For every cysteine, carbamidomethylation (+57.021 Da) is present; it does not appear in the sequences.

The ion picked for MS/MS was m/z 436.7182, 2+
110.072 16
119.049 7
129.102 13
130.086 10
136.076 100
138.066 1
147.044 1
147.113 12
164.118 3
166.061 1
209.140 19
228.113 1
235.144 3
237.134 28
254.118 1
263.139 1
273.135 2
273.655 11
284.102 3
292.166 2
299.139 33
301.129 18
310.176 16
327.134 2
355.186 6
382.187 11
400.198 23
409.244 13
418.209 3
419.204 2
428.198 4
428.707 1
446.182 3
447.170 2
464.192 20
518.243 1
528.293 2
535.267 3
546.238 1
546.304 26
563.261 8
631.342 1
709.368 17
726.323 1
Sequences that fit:
  YYHVYK 98%
Modified residues: none
Formula: C44H57N9O10
Theoretical neutral mass: 871.4228 Da
Precursor mass error: -1.1 ppm
Cleavages seen: 5 of 5
Organism: Homo sapiens
Observed mass: 871.422 Da
Order not shown by the fragments: none
Fragment ions: 136.08 [Y immonium], 299.14 [a2], 237.13 [internal HV], 546.30 [y4], 400.20 [internal YHV], 464.19 [b3], 209.14 [internal HV-28], 301.13 [internal YH], 709.37 [y5], 310.18 [y2], 110.07 [H immonium], 409.24 [y3], 129.10 [y1-18], 147.11 [y1], 273.66 [y4(2+)], 130.09 [y1-17], 563.26 [b4], 355.19 [y5(2+)], 446.18 [b3-18], 535.27 [a4], 235.14 [internal VY-28], 273.14 [internal YH-28], 327.13 [b2], 528.29 [y4-18], 292.17 [y2-18], 726.32 [b5], 263.14 [internal VY]

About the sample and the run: The sample under study is from Homo sapiens. Fragmentation used: HCD.